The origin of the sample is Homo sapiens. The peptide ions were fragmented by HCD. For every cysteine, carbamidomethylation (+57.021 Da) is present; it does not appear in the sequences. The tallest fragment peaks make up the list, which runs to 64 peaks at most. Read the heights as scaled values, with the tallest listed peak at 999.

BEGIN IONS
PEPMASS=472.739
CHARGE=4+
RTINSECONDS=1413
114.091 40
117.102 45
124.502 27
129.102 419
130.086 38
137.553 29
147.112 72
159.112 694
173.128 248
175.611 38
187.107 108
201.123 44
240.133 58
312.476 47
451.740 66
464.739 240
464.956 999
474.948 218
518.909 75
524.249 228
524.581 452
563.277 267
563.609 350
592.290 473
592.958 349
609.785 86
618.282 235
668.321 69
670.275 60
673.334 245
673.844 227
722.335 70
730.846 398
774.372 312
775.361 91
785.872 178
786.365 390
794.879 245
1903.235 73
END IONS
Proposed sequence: ISVQDKEGEKGVNNGGEK
Chance of being right: 99%
Modified residues: none; Molecular formula: C77H130N24O31; Calculated monoisotopic mass: 1886.9334 Da; Intensity explained: 49%; From protein: Protein PBDC1 (PBDC1, Q9BVG4); Location: 160-177; Taxon: Homo sapiens; Measured neutral mass: 1886.927 Da; Residues whose order the peaks leave open: K6-E9, G11-V12, N13-E17
Peak assignments:
147.112,y1+ +K
618.282,y6+
774.372,y8+ +GV
451.740,y9++ +K
673.334,y13++
730.846,y14++ +D
794.879,y15++ +Q
563.277,y16+++ +V
592.290,y17+++ +S
201.123,b2+ +IS
129.102,y1-H2O+
130.086,y1-NH3+
722.335,y14-NH3++
785.872,y15-H2O++
786.365,y15-NH3++
173.128,a2+
563.609,y16+++ iso1